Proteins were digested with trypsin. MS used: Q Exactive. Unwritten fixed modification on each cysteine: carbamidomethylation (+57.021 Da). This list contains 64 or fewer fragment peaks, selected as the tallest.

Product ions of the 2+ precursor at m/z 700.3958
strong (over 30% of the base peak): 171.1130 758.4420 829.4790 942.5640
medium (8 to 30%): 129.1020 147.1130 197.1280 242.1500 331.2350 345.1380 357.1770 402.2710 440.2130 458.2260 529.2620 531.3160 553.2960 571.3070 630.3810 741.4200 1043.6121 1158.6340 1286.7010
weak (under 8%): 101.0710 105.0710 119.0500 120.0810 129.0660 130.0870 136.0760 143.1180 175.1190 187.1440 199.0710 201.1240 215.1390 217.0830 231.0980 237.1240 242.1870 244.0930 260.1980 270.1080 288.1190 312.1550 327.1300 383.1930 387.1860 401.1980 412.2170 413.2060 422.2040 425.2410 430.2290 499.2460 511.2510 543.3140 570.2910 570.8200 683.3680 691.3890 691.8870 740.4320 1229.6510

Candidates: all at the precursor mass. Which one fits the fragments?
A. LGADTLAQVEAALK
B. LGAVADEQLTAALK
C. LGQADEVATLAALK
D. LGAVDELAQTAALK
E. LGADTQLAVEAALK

Which one? A, LGADTLAQVEAALK.

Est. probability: 0.99
Assignments:
| m/z | ion |
|---|---|
| 829.4790 | y8 |
| 171.1130 | b2 |
| 942.5640 | y9 |
| 758.4420 | y7 |
| 357.1770 | b4 |
| 630.3810 | y6 |
| 531.3160 | y5 |
| 1043.6121 | y10 |
| 440.2130 | b5-18 |
| 458.2260 | b5 |
| 242.1500 | b3 |
| 1158.6340 | y11 |
| 147.1130 | y1 |
| 402.2710 | y4 |
| 1286.7010 | y13 |
| 197.1280 | TL-18 internal |
| 331.2350 | y3 |
| 129.1020 | y1-18 |
| 741.4200 | y7-17 |
| 345.1380 | GADT internal |
| 571.3070 | b6 |
| 553.2960 | b6-18 |
| 130.0870 | y1-17 |
| 260.1980 | y2 |
| 215.1390 | TL internal |
| 143.1180 | a2 |
| 187.1440 | TL-28 internal |
| 129.0660 | GA internal |
| 244.0930 | GAD internal |
| 101.0710 | Imm-Q |
| 430.2290 | a5 |
| 740.4320 | y7-18 |
| 288.1190 | ADT internal |
| 270.1080 | ADT-18 internal |
| 691.8870 | prec-17^2+ |
| 217.0830 | DT internal |
| 199.0710 | DT-18 internal |
| 570.8200 | y11-18^2+ |
| 242.1870 | y2-18 |
| 543.3140 | a6 |
| 691.3890 | prec-18^2+ |